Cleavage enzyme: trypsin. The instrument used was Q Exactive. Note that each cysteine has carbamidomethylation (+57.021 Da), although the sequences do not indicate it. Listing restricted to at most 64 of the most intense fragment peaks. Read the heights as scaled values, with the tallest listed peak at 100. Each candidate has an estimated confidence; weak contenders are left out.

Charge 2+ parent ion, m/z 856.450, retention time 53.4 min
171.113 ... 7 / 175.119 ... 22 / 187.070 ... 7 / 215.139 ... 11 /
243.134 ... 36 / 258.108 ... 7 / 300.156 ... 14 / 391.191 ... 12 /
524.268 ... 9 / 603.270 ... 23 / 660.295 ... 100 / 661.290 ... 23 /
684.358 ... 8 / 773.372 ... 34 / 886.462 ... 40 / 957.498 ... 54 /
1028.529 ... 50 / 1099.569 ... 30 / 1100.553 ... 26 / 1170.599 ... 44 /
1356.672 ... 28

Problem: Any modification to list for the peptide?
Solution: Nope.

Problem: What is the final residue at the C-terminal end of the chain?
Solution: Arginine, written R.

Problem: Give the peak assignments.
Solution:
- y1, 175.119
- y3, 391.191
- y5, 603.270
- y6, 660.295
- y7, 773.372
- y8, 886.462
- y9, 957.498
- y10, 1028.529
- y11, 1099.569
- y12, 1170.599
- y14, 1356.672
- b2, 243.134
- b7, 684.358
- b5-H2O, 524.268
- a2, 215.139
- int LG, 171.113
- int GE, 187.070
- int GEA, 258.108
- int LGE, 300.156

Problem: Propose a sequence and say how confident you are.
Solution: ELLGEAAAALLGPDTDR (confidence 0.99)